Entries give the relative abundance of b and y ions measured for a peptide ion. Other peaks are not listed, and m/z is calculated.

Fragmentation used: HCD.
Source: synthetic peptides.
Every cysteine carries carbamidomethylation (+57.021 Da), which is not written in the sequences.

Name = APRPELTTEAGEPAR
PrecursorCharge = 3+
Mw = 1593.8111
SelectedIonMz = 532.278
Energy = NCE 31
m/z;Int. (%);assignment
529.273;100;y5
600.310;85;y6
343.209;53;y3
664.378;35;b6
729.353;34;y7
765.425;25;b7
551.294;22;b5
830.400;18;y8
866.473;14;b8
995.516;13;b9
472.251;10;y4
175.119;9;y1
498.261;8;b9^2
383.216;8;b7^2
325.198;5;b3
433.740;4;b8^2
332.692;3;b6^2
931.448;3;y9
172.108;3;y3^2
533.780;3;b10^2
169.097;2;b2
1123.574;2;b11
300.659;2;y6^2
562.291;1;b11^2
1066.553;1;b10
522.770;1;y10^2
276.150;1;b5^2
246.156;1;y2
635.817;1;y12^2

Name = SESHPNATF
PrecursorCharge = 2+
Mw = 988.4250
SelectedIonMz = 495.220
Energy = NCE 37
m/z;Int. (%);assignment
166.086;100;y1
441.173;49;b4
723.306;40;b7
652.269;35;b6
217.082;21;b2
267.134;19;y2
824.353;6;b8
326.638;5;b6^2
538.226;5;b5
549.267;5;y5
304.114;2;b3

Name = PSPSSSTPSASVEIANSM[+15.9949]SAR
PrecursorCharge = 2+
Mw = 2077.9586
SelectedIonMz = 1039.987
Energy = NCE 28
m/z;Int. (%);assignment
947.944;100;y19^2
1435.685;40;y14
644.289;18;b7
752.336;12;y7
1180.563;10;y11
994.462;10;y9
991.460;9;y20^2
865.420;8;y8
681.298;7;y6
1536.732;6;y15
899.411;5;b10
899.418;5;y18^2
1093.531;4;y10
369.177;4;b4
986.443;4;b11
456.209;4;b5
185.092;4;b2
1085.511;4;b12
1251.600;3;y12
1327.638;3;b14
1338.632;2;y13
718.346;2;y14^2
543.241;2;b6
175.119;2;y1
1214.554;2;b13
567.255;2;y5
741.341;1;b8

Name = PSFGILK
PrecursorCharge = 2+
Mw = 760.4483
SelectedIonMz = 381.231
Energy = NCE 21
m/z;Int. (%);assignment
664.403;100;y6
147.113;57;y1
502.266;56;b5
389.182;41;b4
260.197;17;y2
615.350;12;b6
373.281;7;y3

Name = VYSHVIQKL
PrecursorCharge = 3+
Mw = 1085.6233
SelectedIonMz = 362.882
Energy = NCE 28
m/z;Int. (%);assignment
487.230;100;b4
369.237;91;y6^2
494.285;85;y8^2
412.753;78;y7^2
260.197;75;y2
600.408;48;y5
501.340;43;y4
388.255;24;y3
132.102;21;y1
737.467;21;y6
478.272;18;b8^2
824.499;13;y7
263.139;6;b2
586.298;5;b5
244.119;2;b4^2

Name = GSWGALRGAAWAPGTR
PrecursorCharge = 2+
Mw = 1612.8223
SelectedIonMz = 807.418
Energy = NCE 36
m/z;Int. (%);assignment
1184.596;100;b12
886.453;96;y9
175.119;93;y1
430.241;84;y4
1113.559;45;b11
785.405;38;b8
501.278;37;y5
927.480;35;b10
758.394;32;y7
687.357;26;y6
829.432;15;y8
388.162;11;b4
459.199;7;b5

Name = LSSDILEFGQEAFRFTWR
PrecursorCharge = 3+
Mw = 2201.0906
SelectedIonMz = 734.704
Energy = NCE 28
m/z;Int. (%);assignment
843.923;100;y13^2
1001.495;69;y16^2
787.381;62;y12^2
1045.010;40;y17^2
722.860;39;y11^2
201.123;30;b2
900.465;22;y14^2
649.325;22;y10^2
957.979;21;y15^2
403.182;21;b4
516.266;10;b5
629.350;6;b6

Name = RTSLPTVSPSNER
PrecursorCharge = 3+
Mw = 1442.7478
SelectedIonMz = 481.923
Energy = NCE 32
m/z;Int. (%);assignment
602.289;100;y5
689.321;80;y6
458.272;66;b4
656.373;58;b6
301.648;44;y5^2
505.237;31;y4
755.441;19;b7
788.390;18;y7
175.119;10;y1
842.473;8;b8
889.437;6;y8
418.204;5;y3
278.166;5;b5^2
421.740;2;b8^2
328.690;1;b6^2

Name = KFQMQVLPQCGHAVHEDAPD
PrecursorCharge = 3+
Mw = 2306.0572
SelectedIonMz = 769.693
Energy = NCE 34
m/z;Int. (%);assignment
231.098;100;y2
762.397;12;b6
875.481;11;b7
663.328;8;b5
302.135;6;y3
404.229;4;b3
535.270;4;b4
727.855;3;b12^2
1003.472;3;b17^2
276.171;3;b2
683.263;3;y6
1016.454;2;y18^2
716.799;2;y13^2
332.168;2;b5^2
1038.991;2;b18^2
1432.591;2;y13
881.437;2;b15^2
812.908;2;b14^2
381.702;1;b6^2
1207.480;1;y11
945.959;1;b16^2
990.428;1;y9
782.332;1;y7

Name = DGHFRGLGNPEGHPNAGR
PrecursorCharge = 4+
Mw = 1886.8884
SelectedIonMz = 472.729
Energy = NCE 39
m/z;Int. (%);assignment
514.273;100;y5
417.220;46;y4
175.119;38;y1
257.640;25;y5^2
477.731;23;b9^2
954.454;16;b9
303.178;15;y3
708.354;12;y7
310.115;9;b3
651.332;8;y6
840.411;8;b8
392.198;7;b7^2
467.728;7;y9^2
420.709;6;b8^2
232.140;5;y2
1237.571;5;b12
326.170;5;y6^2
307.146;4;b5^2
354.680;4;y7^2
837.396;4;y8
783.390;4;b7
335.656;4;b6^2
553.260;3;y11^2
736.345;3;b14^2
419.202;3;y8^2
526.934;2;y15^3
173.056;2;b2
1180.549;2;b11

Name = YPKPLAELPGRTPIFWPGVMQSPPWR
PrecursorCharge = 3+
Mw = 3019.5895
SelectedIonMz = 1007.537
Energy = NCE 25
m/z;Int. (%);assignment
1316.697;100;y23^2
389.218;48;b3
1154.578;23;y10
1055.046;21;y18^2
934.017;21;b16^2
261.123;17;b2
1176.109;16;y20^2
577.792;16;y10^2
1111.588;12;y19^2
1380.744;10;y24^2
1211.628;9;y21^2
912.519;8;b8
175.119;8;y1
555.304;7;y4
670.832;6;y11^2
1268.170;6;y22^2
840.977;6;b15^2
901.435;5;y7
799.435;4;b7
1057.525;4;y9
599.355;4;b5
1060.588;4;b19^2
642.336;3;y5
1000.503;3;y8
670.392;3;b6
1867.026;3;b16